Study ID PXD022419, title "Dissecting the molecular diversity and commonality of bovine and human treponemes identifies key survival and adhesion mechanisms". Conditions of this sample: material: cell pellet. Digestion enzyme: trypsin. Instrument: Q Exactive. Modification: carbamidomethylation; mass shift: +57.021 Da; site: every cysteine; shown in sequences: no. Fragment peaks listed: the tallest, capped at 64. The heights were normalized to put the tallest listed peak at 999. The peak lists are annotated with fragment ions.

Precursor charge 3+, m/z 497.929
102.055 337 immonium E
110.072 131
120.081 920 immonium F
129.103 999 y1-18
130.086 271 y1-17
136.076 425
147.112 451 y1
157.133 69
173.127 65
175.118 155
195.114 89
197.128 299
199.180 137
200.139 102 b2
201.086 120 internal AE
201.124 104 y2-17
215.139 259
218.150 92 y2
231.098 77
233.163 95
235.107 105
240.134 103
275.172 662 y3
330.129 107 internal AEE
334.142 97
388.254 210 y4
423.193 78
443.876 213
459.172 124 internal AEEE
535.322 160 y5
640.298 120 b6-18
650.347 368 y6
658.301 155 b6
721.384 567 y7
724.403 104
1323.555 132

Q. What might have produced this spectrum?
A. AKAEEEIADFLGAK 0.99

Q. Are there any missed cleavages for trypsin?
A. Cleavage did not occur after K2; the total is 1.